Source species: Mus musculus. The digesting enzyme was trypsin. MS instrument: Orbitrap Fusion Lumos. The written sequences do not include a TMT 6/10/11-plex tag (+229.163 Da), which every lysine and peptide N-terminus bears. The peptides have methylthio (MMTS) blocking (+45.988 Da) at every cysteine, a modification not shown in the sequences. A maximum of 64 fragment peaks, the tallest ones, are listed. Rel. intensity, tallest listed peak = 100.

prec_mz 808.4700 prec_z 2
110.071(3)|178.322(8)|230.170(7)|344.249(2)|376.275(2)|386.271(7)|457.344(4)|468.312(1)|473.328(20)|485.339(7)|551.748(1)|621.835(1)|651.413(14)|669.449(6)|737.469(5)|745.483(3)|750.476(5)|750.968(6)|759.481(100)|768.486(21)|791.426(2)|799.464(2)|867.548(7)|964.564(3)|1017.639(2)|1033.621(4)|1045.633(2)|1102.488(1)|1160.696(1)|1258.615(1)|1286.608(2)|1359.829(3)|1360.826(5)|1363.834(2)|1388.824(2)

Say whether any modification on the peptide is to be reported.
Yes, namely phosphorylation on S4.

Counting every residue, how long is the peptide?
Residues: 10.

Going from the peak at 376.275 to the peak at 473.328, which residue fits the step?
The step is 97.053; proline (P) has residue mass 97.053 and matches it.

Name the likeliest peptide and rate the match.
1. RVPS(ph)PTPVPK [99%]

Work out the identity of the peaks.
* 230.170 = cleaved tag
* 376.275 = y1
* 386.271 = b1
* 457.344 = a2
* 468.312 = b2-17
* 473.328 = y2
* 485.339 = b2
* 651.413 = b4-98
* 669.449 = y4
* 759.481 = parent-98^2
* 799.464 = parent-18^2
* 867.548 = y6
* 1033.621 = y8-98
* 1045.633 = b8-98

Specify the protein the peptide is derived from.
Serine/arginine repetitive matrix protein 2 (Srrm2, Q8BTI8), residues 2532 to 2541.